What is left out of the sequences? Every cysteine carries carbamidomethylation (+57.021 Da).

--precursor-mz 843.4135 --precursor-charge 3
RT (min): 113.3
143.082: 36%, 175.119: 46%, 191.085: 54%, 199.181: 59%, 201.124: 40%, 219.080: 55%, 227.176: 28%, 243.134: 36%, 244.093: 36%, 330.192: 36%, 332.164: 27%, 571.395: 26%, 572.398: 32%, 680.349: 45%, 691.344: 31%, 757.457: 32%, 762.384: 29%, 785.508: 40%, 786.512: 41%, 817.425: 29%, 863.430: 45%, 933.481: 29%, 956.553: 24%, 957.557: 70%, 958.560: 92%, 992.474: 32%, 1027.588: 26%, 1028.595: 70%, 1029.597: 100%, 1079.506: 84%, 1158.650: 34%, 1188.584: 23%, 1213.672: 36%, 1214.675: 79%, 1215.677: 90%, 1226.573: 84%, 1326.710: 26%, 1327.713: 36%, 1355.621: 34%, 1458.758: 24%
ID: LM(+15.99)FYGQGAGGAPTASAVTGDLVMAAR
Assignment confidence: low, 55%
Other possibilities: something unlisted - low, 45%
Measured neutral mass: 2527.219 Da
Fragment ions: 175.119 = y1+, 933.481 = y9+
Apparently also in the isolation window: SMLEFSETAMQDAVK (2+), giving 219.080 = b2+, 332.164 = b3+, 691.344 = y6+, 762.384 = y7+, 863.430 = y8+, 992.474 = y9+, 1079.506 = y10+, 1226.573 = y11+, 1355.621 = y12+

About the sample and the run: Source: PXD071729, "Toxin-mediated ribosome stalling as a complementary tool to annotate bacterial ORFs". The sample is from Mycobacterium tuberculosis H37Rv. The digest was prepared with trypsin. Analysis was carried out on Orbitrap Eclipse.